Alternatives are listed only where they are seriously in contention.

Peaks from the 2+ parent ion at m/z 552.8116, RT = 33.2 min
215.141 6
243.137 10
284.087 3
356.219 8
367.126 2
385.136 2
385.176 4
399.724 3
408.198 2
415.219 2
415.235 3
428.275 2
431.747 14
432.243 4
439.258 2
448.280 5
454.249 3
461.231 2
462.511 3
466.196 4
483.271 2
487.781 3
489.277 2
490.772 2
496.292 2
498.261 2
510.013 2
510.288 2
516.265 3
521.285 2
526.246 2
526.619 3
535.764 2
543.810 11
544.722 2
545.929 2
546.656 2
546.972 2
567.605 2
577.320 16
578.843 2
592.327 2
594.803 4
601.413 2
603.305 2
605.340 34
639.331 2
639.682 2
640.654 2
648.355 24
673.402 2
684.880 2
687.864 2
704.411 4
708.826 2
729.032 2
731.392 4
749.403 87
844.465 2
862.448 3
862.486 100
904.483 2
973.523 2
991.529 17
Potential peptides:
1) LEITAQ[Deamidated]TISK, 0.99
PTMs: deamidation on Q6
Molecular formula: C48H85N11O18
Precursor error: +1.1 ppm
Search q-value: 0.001
Taxon: Bos taurus
Residues whose order the peaks leave open: T7-K10
Peak assignments: 448.280 -> y4, 577.320 -> y5 +Q[Deamidated], 648.355 -> y6 +A, 749.403 -> y7 +T, 862.486 -> y8 +I, 431.747 -> y8++, 991.529 -> y9 +E, 243.137 -> b2 +LE, 356.219 -> b3 +I, 731.392 -> y7-H2O, 973.523 -> y9-H2O, 439.258 -> b4-H2O, 510.288 -> b5-H2O, 639.331 -> b6-H2O, 215.141 -> a2, 543.810 -> prec-H2O++, 415.219 -> EITA internal

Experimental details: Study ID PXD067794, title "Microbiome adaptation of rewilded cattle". Origin (species): Bos taurus. Recorded for this sample: material: feces; setting: rewilded free-ranging herd, forest and coastal foraging; extract: microbial cell protein, in-gel tryptic digest. Digest: trypsin. Acquisition was done on timsTOF Pro.